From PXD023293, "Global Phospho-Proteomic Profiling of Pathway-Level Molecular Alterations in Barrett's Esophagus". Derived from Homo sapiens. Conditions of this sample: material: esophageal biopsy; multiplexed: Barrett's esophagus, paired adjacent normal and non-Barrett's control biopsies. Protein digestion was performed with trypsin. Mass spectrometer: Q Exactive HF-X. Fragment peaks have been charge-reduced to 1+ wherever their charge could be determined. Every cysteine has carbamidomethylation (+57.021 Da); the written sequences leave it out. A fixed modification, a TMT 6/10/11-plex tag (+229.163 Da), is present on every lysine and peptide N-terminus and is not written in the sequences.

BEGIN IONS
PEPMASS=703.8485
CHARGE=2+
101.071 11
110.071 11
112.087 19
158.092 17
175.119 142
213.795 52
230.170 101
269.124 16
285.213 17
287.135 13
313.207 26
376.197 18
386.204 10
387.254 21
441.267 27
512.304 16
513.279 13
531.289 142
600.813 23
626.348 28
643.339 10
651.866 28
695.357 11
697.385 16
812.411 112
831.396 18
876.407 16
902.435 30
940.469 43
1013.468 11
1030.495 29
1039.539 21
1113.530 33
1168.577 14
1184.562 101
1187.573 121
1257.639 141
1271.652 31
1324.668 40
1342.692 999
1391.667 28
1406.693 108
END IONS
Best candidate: M(ox)QANADQVER - 99%
Formula: C53[13C]4H96N17[15N]O21S; Calculated monoisotopic mass: 1405.6823 Da; Precursor mass error: +0.1 ppm; Matched intensity: 36%; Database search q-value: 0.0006; Protein: Envoplakin (EVPL, Q92817); Protein's organism: Homo sapiens; Residues the ladder does not order: N4-D6, Q7-E9
Fragment assignments: 101.071 immonium Q; 112.087 immonium R-NH3; 158.092 y(1)-NH3; 175.119 y(1); 230.170 whole tag; 287.135 y(2)-NH3; 386.204 y(3)-NH3; 441.267 b(2)-CH4SO; 512.304 b(3)-CH4SO; 513.279 y(4)-H2O; 531.289 y(4); 626.348 b(4)-CH4SO; 697.385 b(5)-CH4SO; 812.411 b(6)-CH4SO; 831.396 y(7); 876.407 b(6); 902.435 y(8); 940.469 b(7)-CH4SO; 1013.468 y(9)-NH3; 1030.495 y(9); 1039.539 b(8)-CH4SO; 1168.577 b(9)-CH4SO; 1406.693 p